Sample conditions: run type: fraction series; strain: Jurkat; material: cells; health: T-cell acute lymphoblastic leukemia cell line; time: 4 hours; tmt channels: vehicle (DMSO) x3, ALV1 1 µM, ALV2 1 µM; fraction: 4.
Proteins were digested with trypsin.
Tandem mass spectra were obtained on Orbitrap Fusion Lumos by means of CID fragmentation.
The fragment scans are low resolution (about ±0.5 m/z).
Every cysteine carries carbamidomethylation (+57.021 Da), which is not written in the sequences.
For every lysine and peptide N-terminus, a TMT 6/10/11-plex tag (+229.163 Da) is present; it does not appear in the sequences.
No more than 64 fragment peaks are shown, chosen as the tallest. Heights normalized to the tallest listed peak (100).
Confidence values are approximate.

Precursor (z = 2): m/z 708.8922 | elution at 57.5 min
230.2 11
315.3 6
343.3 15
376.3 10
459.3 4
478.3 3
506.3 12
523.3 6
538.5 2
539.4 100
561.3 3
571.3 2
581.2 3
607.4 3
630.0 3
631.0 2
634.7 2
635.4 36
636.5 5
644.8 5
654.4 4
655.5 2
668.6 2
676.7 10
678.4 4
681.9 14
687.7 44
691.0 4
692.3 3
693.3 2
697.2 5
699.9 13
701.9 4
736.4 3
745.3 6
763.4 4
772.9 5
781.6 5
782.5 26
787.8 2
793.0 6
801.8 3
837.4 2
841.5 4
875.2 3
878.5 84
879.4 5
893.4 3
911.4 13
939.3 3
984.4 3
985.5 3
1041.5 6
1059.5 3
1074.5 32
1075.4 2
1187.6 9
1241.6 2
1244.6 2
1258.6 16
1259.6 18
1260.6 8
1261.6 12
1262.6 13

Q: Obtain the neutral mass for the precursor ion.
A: It is 1415.770 Da, since (m/z − 1.00728) × 2 gives that value.

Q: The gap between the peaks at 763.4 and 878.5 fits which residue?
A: A difference of 115.1 is observed; it matches aspartate (D), residue mass 115.0.

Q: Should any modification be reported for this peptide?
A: Nope.

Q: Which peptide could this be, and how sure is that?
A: LYEAGDYK (99%)

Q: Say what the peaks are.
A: 315.3 a1, 343.3 b1, 376.3 y1, 478.3 a2, 506.3 b2, 539.4 y2, 607.4 a3, 635.4 b3, 654.4 y3, 655.5 y3 13C, 678.4 a4, 699.9 p-H2O++, 745.3 b5-H2O, 763.4 b5, 782.5 y5, 878.5 b6, 879.4 b6 13C, 893.4 y6-H2O, 911.4 y6, 1041.5 b7, 1074.5 y7, 1075.4 y7 13C